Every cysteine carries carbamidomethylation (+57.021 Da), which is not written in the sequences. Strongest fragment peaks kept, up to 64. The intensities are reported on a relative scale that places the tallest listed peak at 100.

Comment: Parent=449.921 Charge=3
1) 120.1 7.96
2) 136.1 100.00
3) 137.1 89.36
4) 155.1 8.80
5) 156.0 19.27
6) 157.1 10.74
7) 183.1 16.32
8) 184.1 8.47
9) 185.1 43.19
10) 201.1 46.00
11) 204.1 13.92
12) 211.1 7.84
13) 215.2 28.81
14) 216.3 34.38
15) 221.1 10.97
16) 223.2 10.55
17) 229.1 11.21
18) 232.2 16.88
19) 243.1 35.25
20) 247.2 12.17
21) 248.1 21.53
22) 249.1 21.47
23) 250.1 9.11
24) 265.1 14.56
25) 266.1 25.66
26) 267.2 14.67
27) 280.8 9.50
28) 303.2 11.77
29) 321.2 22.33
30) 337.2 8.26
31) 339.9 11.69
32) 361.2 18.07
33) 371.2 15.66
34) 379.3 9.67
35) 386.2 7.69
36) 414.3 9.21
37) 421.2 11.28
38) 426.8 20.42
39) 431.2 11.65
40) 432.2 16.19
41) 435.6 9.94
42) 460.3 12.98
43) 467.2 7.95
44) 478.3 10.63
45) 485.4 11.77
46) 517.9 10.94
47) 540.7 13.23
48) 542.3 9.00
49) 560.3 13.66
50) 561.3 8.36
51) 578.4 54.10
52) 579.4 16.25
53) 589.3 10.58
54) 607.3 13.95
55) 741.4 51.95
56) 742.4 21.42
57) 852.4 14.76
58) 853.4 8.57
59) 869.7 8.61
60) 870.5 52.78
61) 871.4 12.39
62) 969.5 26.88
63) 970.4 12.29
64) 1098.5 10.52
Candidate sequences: {"K(+8)LEVEYEQK(+8)R(+10)": "secure, 99%"}
Mods: a heavy SILAC label on K1, a heavy SILAC label on K9 and a heavy SILAC label on R10 | Theoretical neutral mass: 1346.7404 Da | Bonds covered: 7 of 9 | Protein: WW domain-binding protein 11 (WBP11, Q9Y2W2) | Precursor neutral mass: 1346.741 Da | Order not shown by the fragments: K1-L2, E7-Q8
Assigned peaks:
136.1  imm. Y
185.1  y1
232.2  b2-H2O
248.1  y5+++
303.2  y2-H2O
321.2  y2
361.2  b3-H2O
371.2  y5++
379.3  b3
386.2  b6++
435.6  y6++
460.3  b4-H2O
478.3  b4
485.4  y7++
560.3  y4-H2O
578.4  y4
579.4  y4 isotope
589.3  b5-H2O
607.3  b5
741.4  y5
742.4  y5 isotope
852.4  y6-H2O
853.4  y6-H2O isotope
870.5  y6
871.4  y6 isotope
969.5  y7
970.4  y7 isotope
1098.5  y8

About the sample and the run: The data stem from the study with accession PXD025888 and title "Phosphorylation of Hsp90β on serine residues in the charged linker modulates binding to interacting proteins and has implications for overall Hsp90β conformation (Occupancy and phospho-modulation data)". Species: Homo sapiens. The spectra were recorded on Orbitrap Fusion. Low-resolution MS/MS; allow 0.5 m/z on fragment masses.